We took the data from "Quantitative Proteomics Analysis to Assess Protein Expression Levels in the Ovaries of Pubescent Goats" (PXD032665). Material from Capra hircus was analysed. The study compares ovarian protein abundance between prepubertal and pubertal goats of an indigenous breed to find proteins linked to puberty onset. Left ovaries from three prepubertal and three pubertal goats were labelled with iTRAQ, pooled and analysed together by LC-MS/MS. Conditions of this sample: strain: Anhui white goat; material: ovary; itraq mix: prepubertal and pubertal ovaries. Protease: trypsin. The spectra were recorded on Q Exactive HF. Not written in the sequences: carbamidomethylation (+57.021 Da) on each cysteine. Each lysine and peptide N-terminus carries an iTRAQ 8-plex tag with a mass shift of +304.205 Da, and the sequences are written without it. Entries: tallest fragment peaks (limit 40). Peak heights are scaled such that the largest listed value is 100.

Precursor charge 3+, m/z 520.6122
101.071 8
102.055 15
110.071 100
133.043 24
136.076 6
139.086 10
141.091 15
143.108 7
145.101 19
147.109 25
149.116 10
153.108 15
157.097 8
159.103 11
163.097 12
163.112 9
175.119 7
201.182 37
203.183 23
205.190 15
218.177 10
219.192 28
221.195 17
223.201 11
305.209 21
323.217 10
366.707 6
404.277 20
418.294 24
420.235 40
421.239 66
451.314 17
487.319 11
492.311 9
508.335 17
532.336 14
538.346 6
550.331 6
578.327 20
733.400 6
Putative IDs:
- ICHCFSK [90%]
PTMs: only the fixed ones
Molecular formula: C54[13C]14H110N18[15N]2O17S2
Mass error: -4.0 ppm
Intensity explained: 27%
Bonds covered: 4 of 6
Order not shown by the fragments: H3-F5
Explained peaks: y1+ (451.314), y2+ (538.346), b1+ (418.294), b2+ (578.327), a2+ (550.331), immonium H (110.071), immonium C(cam) (133.043)